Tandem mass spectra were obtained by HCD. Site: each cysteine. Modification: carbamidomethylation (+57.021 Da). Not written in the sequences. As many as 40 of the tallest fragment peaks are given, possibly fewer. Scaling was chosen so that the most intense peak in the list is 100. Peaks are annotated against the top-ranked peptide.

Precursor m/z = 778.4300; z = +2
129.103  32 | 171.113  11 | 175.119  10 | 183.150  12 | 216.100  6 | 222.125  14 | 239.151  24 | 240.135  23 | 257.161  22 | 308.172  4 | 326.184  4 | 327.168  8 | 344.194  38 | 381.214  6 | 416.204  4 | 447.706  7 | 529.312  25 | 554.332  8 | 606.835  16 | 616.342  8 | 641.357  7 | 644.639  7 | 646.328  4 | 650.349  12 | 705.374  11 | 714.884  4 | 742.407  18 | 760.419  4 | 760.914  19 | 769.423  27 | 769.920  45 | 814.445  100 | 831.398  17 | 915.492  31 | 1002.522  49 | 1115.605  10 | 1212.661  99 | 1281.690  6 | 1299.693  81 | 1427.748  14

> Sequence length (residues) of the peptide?
Residues: 15.

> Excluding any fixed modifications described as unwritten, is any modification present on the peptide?
Nope.

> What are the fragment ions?
y1+ +R 175.12 | y5+ 529.31 | y6+ +S 616.34 | y8+ +PT 814.45 | y9+ +T 915.49 | y10+ +S 1002.52 | y11+ +I 1115.61 | y12+ +P 1212.66 | y12++ 606.84 | y13+ +S 1299.69 | y13++ 650.35 | y14+ +Q 1427.75 | b2+ +KQ 257.16 | b3+ +S 344.19 | b5+ +PI 554.33 | b6+ +S 641.36 | b7+ +T 742.41 | y13-H2O+ 1281.69 | y14-H2O++ 705.37 | b2-H2O+ 239.15 | b2-NH3+ 240.14 | b3-H2O+ 326.18 | b3-NH3+ 327.17 | parent-H2O++ 769.42 | parent-NH3++ 769.92 | internal QS 216.10

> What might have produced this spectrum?
KQSPISTPTSPGSLR, almost certain

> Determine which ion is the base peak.
The ion observed at m/z 814.445 is y8+. It represents the last 8 residues (PTSPGSLR), charge 1+.

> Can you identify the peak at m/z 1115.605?
For m/z 1115.605, the assignment is y11+: the last 11 residues (ISTPTSPGSLR), charge 1+.

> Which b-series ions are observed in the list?
b2, b3, b5, b6 and b7.

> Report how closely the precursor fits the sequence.
Error in ppm: +5.7 (calculated m/z 778.4256).